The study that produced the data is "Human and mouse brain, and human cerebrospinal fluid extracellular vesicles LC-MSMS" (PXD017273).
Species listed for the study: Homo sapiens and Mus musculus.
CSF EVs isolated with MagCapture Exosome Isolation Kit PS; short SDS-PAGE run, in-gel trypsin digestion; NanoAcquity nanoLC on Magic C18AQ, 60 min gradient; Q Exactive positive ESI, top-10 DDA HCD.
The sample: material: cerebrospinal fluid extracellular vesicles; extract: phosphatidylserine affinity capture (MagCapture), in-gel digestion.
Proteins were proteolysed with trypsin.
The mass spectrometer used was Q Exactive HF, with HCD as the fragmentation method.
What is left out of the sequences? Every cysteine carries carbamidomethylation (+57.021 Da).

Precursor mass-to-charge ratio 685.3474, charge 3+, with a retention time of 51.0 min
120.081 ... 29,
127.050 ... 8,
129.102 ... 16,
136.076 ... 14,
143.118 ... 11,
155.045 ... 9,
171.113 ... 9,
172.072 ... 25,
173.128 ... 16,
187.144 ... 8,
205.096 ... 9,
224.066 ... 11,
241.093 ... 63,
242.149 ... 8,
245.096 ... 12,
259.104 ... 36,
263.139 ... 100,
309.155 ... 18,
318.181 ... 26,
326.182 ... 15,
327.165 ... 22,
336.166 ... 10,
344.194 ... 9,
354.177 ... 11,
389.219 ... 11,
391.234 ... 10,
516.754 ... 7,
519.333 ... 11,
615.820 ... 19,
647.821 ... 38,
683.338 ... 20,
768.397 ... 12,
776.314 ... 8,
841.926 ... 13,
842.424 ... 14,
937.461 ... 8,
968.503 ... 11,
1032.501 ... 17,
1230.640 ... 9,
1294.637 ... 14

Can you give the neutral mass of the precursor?
First m/z − 1.00728, then × 3: 2053.020 Da.

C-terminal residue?
F, phenylalanine.

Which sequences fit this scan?
GNSIFGLAPM(+15.99)LSDTDKKPF
Confidence: 99%

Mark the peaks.
y(2)+ = 263.139, y(3)+ = 391.234, y(4)+ = 519.333, y(8)+ = 937.461, y(11)+ = 1294.637, y(11)++ = 647.821, y(12)++ = 683.338, y(14)++ = 768.397, y(15)++ = 841.926, b(2)+ = 172.072, b(3)+ = 259.104, y(11)-CH4SO+ = 1230.640, y(11)-CH4SO++ = 615.820, b(2)-NH3+ = 155.045, b(3)-H2O+ = 241.093, b(4)-H2O+ = 354.177, internal-GL-CO = 143.118, internal-GL = 171.113, internal-FG = 205.096, internal-GLA = 242.149, internal-PM(+15.99) = 245.096, internal-IFG = 318.181, internal-FGLA = 389.219, immonium F = 120.081, y(15)++ isotope = 842.424

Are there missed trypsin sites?
1 left uncut: after K16.